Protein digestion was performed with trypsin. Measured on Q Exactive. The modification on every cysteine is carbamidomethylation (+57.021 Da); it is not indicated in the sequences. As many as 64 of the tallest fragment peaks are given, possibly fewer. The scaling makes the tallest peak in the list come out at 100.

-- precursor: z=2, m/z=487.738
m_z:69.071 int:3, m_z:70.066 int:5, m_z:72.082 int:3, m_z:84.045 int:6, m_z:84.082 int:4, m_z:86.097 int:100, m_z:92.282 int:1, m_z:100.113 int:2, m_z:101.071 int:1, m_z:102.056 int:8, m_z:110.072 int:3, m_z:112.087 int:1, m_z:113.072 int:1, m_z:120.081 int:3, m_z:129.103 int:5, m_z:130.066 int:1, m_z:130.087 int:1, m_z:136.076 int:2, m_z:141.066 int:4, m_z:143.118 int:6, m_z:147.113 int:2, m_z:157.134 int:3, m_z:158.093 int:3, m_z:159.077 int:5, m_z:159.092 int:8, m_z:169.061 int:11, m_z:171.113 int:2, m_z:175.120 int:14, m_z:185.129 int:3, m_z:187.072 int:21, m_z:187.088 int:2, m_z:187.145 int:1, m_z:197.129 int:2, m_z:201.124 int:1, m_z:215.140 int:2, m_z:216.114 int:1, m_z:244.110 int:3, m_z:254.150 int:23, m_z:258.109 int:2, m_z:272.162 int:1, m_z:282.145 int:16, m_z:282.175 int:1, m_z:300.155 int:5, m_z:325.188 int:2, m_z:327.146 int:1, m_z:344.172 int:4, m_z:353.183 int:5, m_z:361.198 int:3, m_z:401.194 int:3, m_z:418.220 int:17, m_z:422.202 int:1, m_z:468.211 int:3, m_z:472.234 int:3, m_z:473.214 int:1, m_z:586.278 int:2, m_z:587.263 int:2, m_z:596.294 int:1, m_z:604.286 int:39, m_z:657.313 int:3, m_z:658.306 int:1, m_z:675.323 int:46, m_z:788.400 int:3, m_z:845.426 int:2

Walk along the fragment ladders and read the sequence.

The precursor's neutral mass is 973.461 Da, given m/z 487.738 and charge 2+.

y ions in order from the C-terminus, measured from water plus a proton (19.018):
y1 175.120: +156.102 = R
y2 361.198: +186.078 = W
y3 418.220: +57.022 = G
y ion 604.286: +186.066 = possibly W, or A + D, or E + G
y ion 675.323: +71.037 = A
y ion 788.400: +113.077 = L/I
y ion 845.426: +57.026 = G
MH+ minus the last y ion: 129.04 = E

The b series is read from the N-terminus and starts from a proton (1.007):
b ion 187.072: +186.065 = possibly W, or A + D, or E + G
b ion 300.155: +113.083 = L/I

So far the sequence reads EGLA[186.066]GWR, with masses in place of the unread parts. Each L may be isoleucine.

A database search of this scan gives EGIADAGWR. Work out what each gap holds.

- DA: calculated 186.064, observed 186.066
Its calculated mass is 973.462 Da, and the precursor gives 973.461.

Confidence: near certain, 99%
Peak identities: imm(L/I) 86.097; y6 675.323; y5 604.286; b2 187.072; y3 418.220; b3-H2O 282.145; y1 175.120; b2-H2O 169.061; a1 102.056; imm(W) 159.092; imm(E-H2O) 84.045; internal-GI-CO 143.118; b3 300.155; a2 159.077; b4-H2O 353.183; y2-NH3 344.172; internal-GW 244.110; y7 788.400; internal-IA 185.129; internal-IA-CO 157.134; y3-NH3 401.194; y4-NH3 472.234; y6-H2O 657.313; y2 361.198; y1-NH3 158.093; b5-H2O 468.211; internal-GI 171.113; y8 845.426; y5-H2O 586.278; y5-NH3 587.263; internal-ADA 258.109; internal-GW-CO 216.114; a3 272.162; imm(R-NH3) 112.087